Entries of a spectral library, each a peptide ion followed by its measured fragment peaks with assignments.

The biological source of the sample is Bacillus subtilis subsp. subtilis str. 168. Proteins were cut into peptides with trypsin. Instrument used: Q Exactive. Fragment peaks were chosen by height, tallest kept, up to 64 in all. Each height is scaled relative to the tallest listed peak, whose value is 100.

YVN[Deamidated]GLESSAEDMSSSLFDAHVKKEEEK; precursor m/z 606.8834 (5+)
m/z: 102.055 | int: 53 | annotation: Imm-E; m/z: 104.053 | int: 50 | annotation: Imm-M; m/z: 110.072 | int: 11 | annotation: Imm-H; m/z: 120.081 | int: 32 | annotation: Imm-F; m/z: 129.066 | int: 11; m/z: 129.102 | int: 27 | annotation: y1-H2O; m/z: 130.050 | int: 15; m/z: 131.082 | int: 16 | annotation: int(SA-CO); m/z: 136.076 | int: 100 | annotation: Imm-Y; m/z: 143.118 | int: 11
m/z: 147.077 | int: 24 | annotation: int(SS-CO); m/z: 147.113 | int: 14 | annotation: y1; m/z: 157.061 | int: 16 | annotation: int(SS-H2O); m/z: 159.076 | int: 12 | annotation: int(SA); m/z: 171.077 | int: 26; m/z: 173.092 | int: 19 | annotation: int(AE-CO); m/z: 173.129 | int: 20; m/z: 175.072 | int: 15 | annotation: int(SS); m/z: 175.119 | int: 9; m/z: 199.072 | int: 10 | annotation: int(ES-H2O)
m/z: 199.181 | int: 68; m/z: 201.087 | int: 18 | annotation: int(AE); m/z: 217.082 | int: 10 | annotation: int(ES); m/z: 219.080 | int: 35 | annotation: int(MS); m/z: 227.066 | int: 12 | annotation: int(ED-H2O); m/z: 227.176 | int: 15; m/z: 228.135 | int: 10; m/z: 235.145 | int: 82 | annotation: a2; m/z: 244.093 | int: 10; m/z: 245.076 | int: 24 | annotation: int(ED)
m/z: 247.075 | int: 10 | annotation: int(DM); m/z: 258.145 | int: 29 | annotation: y2-H2O; m/z: 263.139 | int: 30 | annotation: b2; m/z: 276.156 | int: 20 | annotation: y2; m/z: 286.140 | int: 19 | annotation: int(N[Deamidated]GL); m/z: 316.115 | int: 19 | annotation: int(AED); m/z: 341.146 | int: 19; m/z: 369.140 | int: 55; m/z: 387.188 | int: 11 | annotation: y3-H2O; m/z: 415.184 | int: 14 | annotation: int(N[Deamidated]GLE)
m/z: 435.188 | int: 9 | annotation: b4; m/z: 449.206 | int: 15; m/z: 454.231 | int: 16; m/z: 482.224 | int: 24; m/z: 517.275 | int: 29; m/z: 520.279 | int: 11 | annotation: a5; m/z: 548.273 | int: 19 | annotation: b5; m/z: 549.303 | int: 13 | annotation: y9++; m/z: 618.359 | int: 10; m/z: 630.358 | int: 39
m/z: 631.360 | int: 51; m/z: 662.338 | int: 15 | annotation: y5; m/z: 729.425 | int: 26; m/z: 730.430 | int: 50; m/z: 780.407 | int: 28 | annotation: y13++; m/z: 790.434 | int: 15 | annotation: y6; m/z: 843.518 | int: 25; m/z: 889.500 | int: 15 | annotation: y7; m/z: 1212.622 | int: 24 | annotation: y10; m/z: 1359.694 | int: 66 | annotation: y11
m/z: 1472.765 | int: 24 | annotation: y12; m/z: 1646.835 | int: 40 | annotation: y14; m/z: 1733.874 | int: 67 | annotation: y15; m/z: 1980.945 | int: 15
ID confidence: highly likely, 95%

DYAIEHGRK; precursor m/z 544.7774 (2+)
m/z: 110.072 | int: 29 | annotation: Imm-H; m/z: 129.103 | int: 45 | annotation: y1-H2O; m/z: 130.087 | int: 13 | annotation: y1-NH3; m/z: 136.076 | int: 23 | annotation: Imm-Y; m/z: 138.092 | int: 7; m/z: 143.118 | int: 100; m/z: 147.113 | int: 35 | annotation: y1; m/z: 157.134 | int: 7 | annotation: int(AI-CO); m/z: 171.114 | int: 33; m/z: 175.119 | int: 5
m/z: 185.129 | int: 4 | annotation: int(AI); m/z: 186.123 | int: 6; m/z: 201.124 | int: 5; m/z: 224.042 | int: 15; m/z: 226.119 | int: 6; m/z: 229.119 | int: 4; m/z: 233.094 | int: 6; m/z: 249.150 | int: 5 | annotation: y4++; m/z: 251.103 | int: 72 | annotation: a2; m/z: 258.115 | int: 4
m/z: 258.146 | int: 5; m/z: 261.156 | int: 7; m/z: 279.099 | int: 41 | annotation: b2; m/z: 304.944 | int: 4; m/z: 313.675 | int: 7 | annotation: y5++; m/z: 332.194 | int: 17; m/z: 350.136 | int: 33 | annotation: b3; m/z: 360.239 | int: 12 | annotation: y3; m/z: 366.139 | int: 5; m/z: 369.203 | int: 4
m/z: 370.212 | int: 9 | annotation: y6++; m/z: 405.733 | int: 17 | annotation: y7++; m/z: 445.278 | int: 11; m/z: 497.296 | int: 24 | annotation: y4; m/z: 498.245 | int: 5; m/z: 516.315 | int: 12; m/z: 560.311 | int: 4; m/z: 569.251 | int: 4; m/z: 617.360 | int: 6; m/z: 622.377 | int: 5
m/z: 626.339 | int: 32 | annotation: y5; m/z: 640.305 | int: 4; m/z: 700.771 | int: 4; m/z: 739.422 | int: 27 | annotation: y6; m/z: 788.427 | int: 17; m/z: 810.466 | int: 27 | annotation: y7; m/z: 917.463 | int: 23; m/z: 1028.599 | int: 30
ID confidence: almost certain, 99%